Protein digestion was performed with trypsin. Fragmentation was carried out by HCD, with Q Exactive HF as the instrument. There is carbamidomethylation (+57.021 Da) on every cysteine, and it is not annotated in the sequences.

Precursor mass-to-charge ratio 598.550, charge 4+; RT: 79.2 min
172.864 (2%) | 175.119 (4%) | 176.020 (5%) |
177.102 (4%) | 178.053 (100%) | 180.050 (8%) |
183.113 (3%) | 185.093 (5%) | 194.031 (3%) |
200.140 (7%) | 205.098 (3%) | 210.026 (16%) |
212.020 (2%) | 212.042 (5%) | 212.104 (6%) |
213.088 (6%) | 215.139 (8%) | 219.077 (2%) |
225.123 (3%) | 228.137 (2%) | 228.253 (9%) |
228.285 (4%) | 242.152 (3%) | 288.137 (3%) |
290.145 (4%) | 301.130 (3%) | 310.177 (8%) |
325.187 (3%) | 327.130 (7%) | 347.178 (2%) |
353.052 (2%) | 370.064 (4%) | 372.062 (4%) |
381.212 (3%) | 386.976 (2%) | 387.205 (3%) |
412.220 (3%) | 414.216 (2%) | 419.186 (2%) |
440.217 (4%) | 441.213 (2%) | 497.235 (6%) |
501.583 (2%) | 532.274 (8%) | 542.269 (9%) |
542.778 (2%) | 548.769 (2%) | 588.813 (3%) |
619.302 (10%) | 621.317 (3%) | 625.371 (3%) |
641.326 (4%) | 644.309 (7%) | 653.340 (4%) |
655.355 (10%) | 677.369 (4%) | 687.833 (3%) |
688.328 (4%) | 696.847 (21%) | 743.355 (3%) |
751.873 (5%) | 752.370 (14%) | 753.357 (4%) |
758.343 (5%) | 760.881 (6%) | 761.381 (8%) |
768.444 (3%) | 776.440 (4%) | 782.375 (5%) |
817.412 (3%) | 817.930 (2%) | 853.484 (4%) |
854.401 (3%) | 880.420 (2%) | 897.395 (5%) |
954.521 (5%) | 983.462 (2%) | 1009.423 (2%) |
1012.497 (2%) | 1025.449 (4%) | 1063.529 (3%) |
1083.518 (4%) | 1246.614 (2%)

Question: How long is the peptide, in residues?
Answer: 20 residues.

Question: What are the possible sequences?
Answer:
1) DPNIGFNIQSEIHREPYAYK 99%

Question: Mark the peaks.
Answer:
  185.09 a2
  213.09 b2
  310.18 y2
  325.19 internal-PNI
  327.13 b3
  381.21 y3
  412.22 a4
  440.22 b4
  497.24 b5
  532.27 y8^2
  588.81 y9^2
  641.33 y5
  644.31 b6
  653.34 y10^2
  687.83 y11-18^2
  688.33 y11-17^2
  696.85 y11^2
  751.87 y12-18^2
  752.37 y6-18
  753.36 y6-17
  758.34 b7
  760.88 y12^2
  761.38 y12^2+i
  817.41 y13^2
  854.40 b8-17
  1063.53 y8

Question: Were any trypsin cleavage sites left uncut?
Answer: Yes; the enzyme missed 1, after R14.

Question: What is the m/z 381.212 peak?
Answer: m/z 381.212 is y3: the last 3 residues (AYK), charge 1+.